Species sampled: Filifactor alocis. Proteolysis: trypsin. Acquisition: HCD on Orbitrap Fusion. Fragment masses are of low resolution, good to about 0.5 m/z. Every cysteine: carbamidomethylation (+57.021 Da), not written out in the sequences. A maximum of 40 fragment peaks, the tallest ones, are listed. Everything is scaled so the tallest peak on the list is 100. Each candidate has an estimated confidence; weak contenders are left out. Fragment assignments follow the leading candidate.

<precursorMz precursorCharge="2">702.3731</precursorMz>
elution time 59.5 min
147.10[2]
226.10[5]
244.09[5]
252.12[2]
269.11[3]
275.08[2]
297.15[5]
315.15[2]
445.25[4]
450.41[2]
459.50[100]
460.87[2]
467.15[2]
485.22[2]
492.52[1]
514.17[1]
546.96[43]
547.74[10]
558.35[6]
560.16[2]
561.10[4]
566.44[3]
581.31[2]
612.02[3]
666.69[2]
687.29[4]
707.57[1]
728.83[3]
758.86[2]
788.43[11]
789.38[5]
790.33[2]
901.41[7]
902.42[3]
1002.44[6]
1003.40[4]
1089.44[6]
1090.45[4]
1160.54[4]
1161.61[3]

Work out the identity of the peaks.
788.43 -> y7, 901.41 -> y8, 558.35 -> y5, 1002.44 -> y9, 1089.44 -> y10, 244.09 -> b2, 226.10 -> b2-18, 789.38 -> y7 isotope, 297.15 -> b3-18, 1090.45 -> y10 isotope, 445.25 -> y4, 687.29 -> y6, 1160.54 -> y11, 1003.40 -> y9 isotope, 1161.61 -> y11 isotope, 902.42 -> y8 isotope, 315.15 -> b3, 147.10 -> y1, 275.08 -> y2, 485.22 -> b5-18

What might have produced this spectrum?
ENASTLTEIGLQK (99%)

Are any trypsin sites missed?
Zero.

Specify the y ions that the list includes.
y1, y2, y4, y5, y6, y7, y8, y9, y10 and y11.

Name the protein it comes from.
Protein translocase subunit SecA (secA, E8RK69), residues 253 to 265.